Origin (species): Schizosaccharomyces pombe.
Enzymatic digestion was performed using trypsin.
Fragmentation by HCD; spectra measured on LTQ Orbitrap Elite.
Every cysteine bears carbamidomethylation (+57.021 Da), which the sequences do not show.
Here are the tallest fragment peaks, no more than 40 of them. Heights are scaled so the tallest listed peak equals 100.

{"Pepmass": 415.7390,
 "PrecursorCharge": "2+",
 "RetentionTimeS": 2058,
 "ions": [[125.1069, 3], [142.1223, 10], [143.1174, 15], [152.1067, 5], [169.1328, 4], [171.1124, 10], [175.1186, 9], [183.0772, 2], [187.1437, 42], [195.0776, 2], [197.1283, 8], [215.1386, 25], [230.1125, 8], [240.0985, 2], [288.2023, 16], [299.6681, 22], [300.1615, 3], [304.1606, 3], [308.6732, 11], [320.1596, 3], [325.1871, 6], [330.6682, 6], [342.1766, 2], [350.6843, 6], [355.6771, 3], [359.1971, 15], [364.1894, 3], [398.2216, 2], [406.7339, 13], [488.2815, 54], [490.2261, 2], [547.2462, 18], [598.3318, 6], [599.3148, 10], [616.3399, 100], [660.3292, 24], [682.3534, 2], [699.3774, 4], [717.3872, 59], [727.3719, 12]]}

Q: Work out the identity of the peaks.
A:
ion	m/z
y1 +R	175.1186
y2 +I	288.2023
y4 +AE	488.2815
y5 +Q	616.3399
y5++	308.6732
y6 +T	717.3872
y6++	359.1971
b2 +LT	215.1386
y5-H2O	598.3318
y5-NH3	599.3148
y5-H2O++	299.6681
y5-NH3++	300.1615
y6-H2O	699.3774
y6-NH3++	350.6843
b2-H2O	197.1283
b3-H2O	325.1871
a2	187.1437
precursor-H2O++	406.7339
internal TQ	230.1125

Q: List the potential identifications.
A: LTQAEIR (near certain)